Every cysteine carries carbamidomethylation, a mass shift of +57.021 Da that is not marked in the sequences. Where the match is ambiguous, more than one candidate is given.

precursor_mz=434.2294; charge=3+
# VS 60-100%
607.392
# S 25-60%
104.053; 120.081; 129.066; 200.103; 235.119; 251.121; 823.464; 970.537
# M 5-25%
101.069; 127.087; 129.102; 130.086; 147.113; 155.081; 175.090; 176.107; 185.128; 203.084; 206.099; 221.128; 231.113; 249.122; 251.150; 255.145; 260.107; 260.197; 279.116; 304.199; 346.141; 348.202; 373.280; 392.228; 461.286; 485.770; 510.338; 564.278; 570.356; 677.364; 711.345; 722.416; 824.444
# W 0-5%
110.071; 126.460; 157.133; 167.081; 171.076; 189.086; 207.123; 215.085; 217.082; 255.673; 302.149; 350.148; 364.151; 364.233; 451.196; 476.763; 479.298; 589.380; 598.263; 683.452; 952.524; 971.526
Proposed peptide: AGAMFTDPHLLK
ID confidence: firm, 99%
Mods: none
Molecular formula: C59H93N15O16S
Precursor mass error: +1.4 ppm
Share of listed intensity explained: 79%
Precursor neutral mass: 1299.666 Da
Residues whose order the peaks leave open: A1-G2
Matched peaks:
imm(M): 104.053
imm(H): 110.071
imm(F): 120.081
b2: 129.066
y1-H2O: 129.102
y1-NH3: 130.086
y1: 147.113
int AM-CO: 175.090
int TD-CO: 189.086
b3: 200.103
int AM: 203.084
int PH-CO: 207.123
int TD: 217.082
int FT-CO: 221.128
int FT-H2O: 231.113
int PH: 235.119
int FT: 249.122
int MF-CO: 251.121
int HL: 251.150
y4^2+: 255.673
int GAM: 260.107
y2: 260.197
int MF: 279.116
y5^2+: 304.199
int FTD-H2O: 346.141
int PHL: 348.202
int FTD: 364.151
int HLL: 364.233
y3: 373.280
int TDPH: 451.196
int PHLL: 461.286
y8-H2O^2+: 476.763
y8^2+: 485.770
y4: 510.338
y5: 607.392
y6: 722.416
y7: 823.464
y8-H2O: 952.524
y8: 970.537

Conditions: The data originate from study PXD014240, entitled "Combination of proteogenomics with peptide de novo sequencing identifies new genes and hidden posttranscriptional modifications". Sample: Sordaria macrospora. Sample details: strain: R19027 (wild type); genotype: wild type; genome: PRJNA391581; material: mycelium; time: 7 days; medium: BMM liquid medium; method: trypsin digestion, pH 8. Peptides were produced with trypsin as the protease.